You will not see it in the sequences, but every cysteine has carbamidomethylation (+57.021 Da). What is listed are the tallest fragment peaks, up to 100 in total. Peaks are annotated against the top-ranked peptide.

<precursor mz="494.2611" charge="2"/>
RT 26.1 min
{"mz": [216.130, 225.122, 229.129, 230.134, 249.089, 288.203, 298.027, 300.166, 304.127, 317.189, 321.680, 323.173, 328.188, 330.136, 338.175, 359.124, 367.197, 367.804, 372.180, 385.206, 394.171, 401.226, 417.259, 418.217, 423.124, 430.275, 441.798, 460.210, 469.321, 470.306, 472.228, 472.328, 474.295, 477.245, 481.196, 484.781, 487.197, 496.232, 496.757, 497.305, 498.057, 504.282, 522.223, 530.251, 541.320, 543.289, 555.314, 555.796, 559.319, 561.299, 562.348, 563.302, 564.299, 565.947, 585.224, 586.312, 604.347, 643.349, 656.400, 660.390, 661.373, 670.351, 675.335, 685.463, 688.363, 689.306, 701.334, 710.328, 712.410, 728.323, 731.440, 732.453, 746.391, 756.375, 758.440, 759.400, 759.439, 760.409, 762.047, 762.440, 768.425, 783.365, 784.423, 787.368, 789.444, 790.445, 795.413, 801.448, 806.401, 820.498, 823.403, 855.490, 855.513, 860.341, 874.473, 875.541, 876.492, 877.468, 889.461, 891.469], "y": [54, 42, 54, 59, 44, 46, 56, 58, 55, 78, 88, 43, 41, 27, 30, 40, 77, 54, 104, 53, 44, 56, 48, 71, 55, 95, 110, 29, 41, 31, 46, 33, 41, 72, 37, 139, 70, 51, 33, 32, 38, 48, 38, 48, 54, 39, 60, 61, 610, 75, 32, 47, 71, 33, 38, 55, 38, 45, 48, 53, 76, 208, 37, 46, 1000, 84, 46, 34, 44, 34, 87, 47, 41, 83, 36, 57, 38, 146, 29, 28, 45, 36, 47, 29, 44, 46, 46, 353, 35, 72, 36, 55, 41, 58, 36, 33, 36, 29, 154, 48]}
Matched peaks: 229.129 -> y2-17 | 300.166 -> y3-17 | 317.189 -> y3 | 385.206 -> internal ELAA | 401.226 -> y7^2 | 430.275 -> y4 | 559.319 -> y5 | 670.351 -> y6-18 | 688.363 -> y6 | 784.423 -> y7-17 | 801.448 -> y7
Best match: ADLEELAAR, probability 0.99
Modified residues: none
Formula: C41H70N12O16
Share of listed intensity explained: 36%
Bond coverage: 5 of 8
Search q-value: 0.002
Taxon: Brucella abortus
Residues the ladder does not order: A1-D2, A7-R9

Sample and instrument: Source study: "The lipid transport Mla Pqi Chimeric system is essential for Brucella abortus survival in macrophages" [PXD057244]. Sampled organism(s): Brucella abortus. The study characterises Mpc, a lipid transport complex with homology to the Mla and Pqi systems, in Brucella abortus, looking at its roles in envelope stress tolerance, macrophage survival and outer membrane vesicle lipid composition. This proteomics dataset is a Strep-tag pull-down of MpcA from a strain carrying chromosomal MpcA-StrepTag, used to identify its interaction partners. Conditions of this sample: material: cell lysate; extract: Strep-tag affinity pull-down of MpcA (MagStrep XT beads). Peptides were produced with trypsin as the protease. The data come from timsTOF Pro.